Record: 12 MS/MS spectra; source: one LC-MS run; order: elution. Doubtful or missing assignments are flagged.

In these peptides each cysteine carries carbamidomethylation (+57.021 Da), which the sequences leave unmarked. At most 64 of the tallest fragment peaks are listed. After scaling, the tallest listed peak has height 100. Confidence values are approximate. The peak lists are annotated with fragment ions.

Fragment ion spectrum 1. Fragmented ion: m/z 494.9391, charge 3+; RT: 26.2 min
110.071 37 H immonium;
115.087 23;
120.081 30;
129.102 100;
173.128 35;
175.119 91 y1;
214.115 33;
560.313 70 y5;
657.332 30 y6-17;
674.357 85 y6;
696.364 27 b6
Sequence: KHITESINGSLQR (prob. 90%)
Modifications: none | Precursor mass error: +0.3 ppm | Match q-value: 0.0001

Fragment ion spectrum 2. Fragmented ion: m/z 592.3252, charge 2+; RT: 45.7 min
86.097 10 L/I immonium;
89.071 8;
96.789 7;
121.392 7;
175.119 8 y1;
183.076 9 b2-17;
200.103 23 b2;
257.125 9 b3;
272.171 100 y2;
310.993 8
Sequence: AQGIGATVVDPR (prob. 90%)
Modifications: none | Precursor mass error: +0.1 ppm | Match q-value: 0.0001

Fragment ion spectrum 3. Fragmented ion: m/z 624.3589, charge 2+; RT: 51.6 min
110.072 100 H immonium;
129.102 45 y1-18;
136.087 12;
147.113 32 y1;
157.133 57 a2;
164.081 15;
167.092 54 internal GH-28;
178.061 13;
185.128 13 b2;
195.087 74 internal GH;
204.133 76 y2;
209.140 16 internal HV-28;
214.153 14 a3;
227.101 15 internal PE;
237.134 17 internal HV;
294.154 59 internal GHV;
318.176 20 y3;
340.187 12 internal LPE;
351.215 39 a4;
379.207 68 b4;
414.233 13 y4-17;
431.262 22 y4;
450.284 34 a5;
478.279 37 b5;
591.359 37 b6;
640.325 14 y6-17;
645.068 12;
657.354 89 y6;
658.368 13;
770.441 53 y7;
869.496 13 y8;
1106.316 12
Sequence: AIGHVLPELNGK (prob. 99%)
Modifications: none | Precursor mass error: -0.1 ppm | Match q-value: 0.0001

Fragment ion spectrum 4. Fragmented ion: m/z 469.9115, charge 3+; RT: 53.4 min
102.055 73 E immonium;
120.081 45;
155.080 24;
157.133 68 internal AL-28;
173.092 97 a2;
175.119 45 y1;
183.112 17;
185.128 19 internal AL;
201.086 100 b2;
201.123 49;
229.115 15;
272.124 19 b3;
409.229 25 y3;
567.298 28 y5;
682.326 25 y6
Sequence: AEALEVLDASPHR (prob. 99%)
Modifications: none | Precursor mass error: -1.9 ppm | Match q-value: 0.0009

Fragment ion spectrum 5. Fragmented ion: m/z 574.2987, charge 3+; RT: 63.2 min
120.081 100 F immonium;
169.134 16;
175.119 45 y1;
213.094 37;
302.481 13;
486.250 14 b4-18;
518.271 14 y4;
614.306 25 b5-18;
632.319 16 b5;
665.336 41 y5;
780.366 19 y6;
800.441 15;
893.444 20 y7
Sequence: EAFRQPVIDFQNTR (prob. 90%)
Modifications: none | Precursor mass error: +2.9 ppm | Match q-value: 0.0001

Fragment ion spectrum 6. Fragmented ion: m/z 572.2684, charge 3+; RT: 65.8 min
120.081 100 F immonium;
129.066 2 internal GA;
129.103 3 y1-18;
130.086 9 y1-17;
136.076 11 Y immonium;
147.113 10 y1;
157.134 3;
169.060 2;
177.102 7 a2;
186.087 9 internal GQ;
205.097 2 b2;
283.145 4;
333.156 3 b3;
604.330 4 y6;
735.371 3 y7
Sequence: FGQYFEAHMGAESIK (prob. 90%)
Modifications: none | Precursor mass error: +0.7 ppm | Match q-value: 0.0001 | Protein: DNA-directed RNA polymerase subunit beta' (rpoC, A0A147F9T3) | Position in protein: 248-262

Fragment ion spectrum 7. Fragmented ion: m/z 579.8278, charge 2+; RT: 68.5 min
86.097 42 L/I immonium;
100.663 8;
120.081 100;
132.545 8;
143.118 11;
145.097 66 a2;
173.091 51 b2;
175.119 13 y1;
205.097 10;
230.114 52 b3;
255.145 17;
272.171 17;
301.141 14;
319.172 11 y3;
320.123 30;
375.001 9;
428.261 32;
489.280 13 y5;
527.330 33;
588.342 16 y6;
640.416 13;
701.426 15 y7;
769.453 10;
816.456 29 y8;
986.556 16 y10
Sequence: TAGLDLVAVGSR (prob. 99%)
Modifications: none | Precursor mass error: +0.5 ppm | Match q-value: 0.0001
Another precursor seems to contribute: FGDAELVGVPR (2+, m/z 580.31): b2 205.097, y2 272.171, b3 320.123, y4 428.261, y5 527.330, y6 640.416, y7 769.453

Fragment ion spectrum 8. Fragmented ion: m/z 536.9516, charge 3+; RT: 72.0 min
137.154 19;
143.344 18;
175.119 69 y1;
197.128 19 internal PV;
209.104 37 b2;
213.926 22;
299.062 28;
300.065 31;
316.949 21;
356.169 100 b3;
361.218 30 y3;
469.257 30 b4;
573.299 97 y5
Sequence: AHFIPVEELPDSVR (prob. 90%)
Modifications: none | Precursor mass error: +1.4 ppm | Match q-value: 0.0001

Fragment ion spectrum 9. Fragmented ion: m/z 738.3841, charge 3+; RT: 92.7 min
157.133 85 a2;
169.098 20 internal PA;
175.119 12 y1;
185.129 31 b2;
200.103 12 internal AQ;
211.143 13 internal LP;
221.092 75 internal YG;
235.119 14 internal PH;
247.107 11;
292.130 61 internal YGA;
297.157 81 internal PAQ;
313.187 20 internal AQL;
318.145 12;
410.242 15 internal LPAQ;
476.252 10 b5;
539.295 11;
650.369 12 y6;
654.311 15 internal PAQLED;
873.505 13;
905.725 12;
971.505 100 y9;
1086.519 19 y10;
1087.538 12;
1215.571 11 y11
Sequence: ALYGALPAQLEDPHSFASGLR (prob. 90%)
Modifications: none | Precursor mass error: +1.3 ppm | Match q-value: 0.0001

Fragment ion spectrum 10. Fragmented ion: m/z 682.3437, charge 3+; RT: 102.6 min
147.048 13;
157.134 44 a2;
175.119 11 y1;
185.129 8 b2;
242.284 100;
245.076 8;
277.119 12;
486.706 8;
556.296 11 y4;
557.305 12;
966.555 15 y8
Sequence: ALDEFEVSGMPTVLPFHR (prob. 55%)

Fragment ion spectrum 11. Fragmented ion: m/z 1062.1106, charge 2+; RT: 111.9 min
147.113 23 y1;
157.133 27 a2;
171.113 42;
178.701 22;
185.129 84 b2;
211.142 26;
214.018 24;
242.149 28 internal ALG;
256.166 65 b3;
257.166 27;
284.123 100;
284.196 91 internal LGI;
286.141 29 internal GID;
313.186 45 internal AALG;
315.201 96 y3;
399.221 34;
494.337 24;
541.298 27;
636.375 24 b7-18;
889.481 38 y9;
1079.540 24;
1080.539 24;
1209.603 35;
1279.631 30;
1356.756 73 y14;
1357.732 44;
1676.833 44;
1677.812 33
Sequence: LAALGIDLPVVATPAGSYVPAK (prob. 90%)
Modifications: none | Precursor mass error: +1.3 ppm | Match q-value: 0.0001

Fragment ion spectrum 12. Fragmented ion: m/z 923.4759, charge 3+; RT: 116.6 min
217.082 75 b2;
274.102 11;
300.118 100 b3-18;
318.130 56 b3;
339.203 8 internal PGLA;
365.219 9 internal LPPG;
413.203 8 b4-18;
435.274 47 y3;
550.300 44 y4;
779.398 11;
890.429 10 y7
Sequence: TDTLPPGLALDDLSAEIRPQDDLFR (prob. 60%)

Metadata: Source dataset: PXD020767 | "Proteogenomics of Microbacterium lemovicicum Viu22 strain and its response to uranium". This one is from Microbacterium sp. LEw-1055. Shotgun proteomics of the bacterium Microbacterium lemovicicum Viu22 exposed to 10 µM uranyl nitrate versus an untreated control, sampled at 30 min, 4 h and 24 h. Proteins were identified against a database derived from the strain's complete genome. Experimental condition: strain: Viu22. enzyme=trypsin. Analysis was carried out on Q Exactive HF.